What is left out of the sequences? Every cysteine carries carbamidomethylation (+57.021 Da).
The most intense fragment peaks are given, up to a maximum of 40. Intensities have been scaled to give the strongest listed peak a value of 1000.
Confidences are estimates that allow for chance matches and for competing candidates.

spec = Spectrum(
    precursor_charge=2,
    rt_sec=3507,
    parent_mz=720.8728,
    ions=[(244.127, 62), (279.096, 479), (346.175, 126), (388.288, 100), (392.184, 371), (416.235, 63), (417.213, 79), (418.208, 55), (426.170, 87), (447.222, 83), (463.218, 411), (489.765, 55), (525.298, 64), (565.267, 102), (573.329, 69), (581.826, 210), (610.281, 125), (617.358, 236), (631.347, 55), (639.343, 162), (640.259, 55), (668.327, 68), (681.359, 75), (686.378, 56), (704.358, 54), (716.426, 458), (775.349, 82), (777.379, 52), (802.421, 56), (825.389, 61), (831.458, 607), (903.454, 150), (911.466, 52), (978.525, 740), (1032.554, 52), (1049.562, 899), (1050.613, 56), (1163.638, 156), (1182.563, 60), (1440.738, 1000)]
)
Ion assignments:
* 388.29 = y3
* 617.36 = y5
* 716.43 = y6
* 831.46 = y7
* 416.24 = y7++
* 978.53 = y8
* 489.77 = y8++
* 1049.56 = y9
* 581.83 = y10++
* 639.34 = y11++
* 279.10 = b2
* 392.18 = b3
* 463.22 = b4
* 610.28 = b5
* 1032.55 = y9-NH3
* 1440.74 = parent
* 244.13 = internal-DK
* 447.22 = internal-DLAF
Matches: {"YDLAFDVNDKIK": 0.99}
Modified residues: none
Calculated mass: 1439.7296 Da
Intensity explained: 79%
Bond coverage: 8 of 11
Stretches of unproven order: N8-D9, K10-K12

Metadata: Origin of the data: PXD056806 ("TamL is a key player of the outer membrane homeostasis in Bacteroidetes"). The sample derives from Flavobacterium johnsoniae. Recorded for this sample: medium: CYE medium. The digesting enzyme was trypsin. Instrument of acquisition: timsTOF Pro.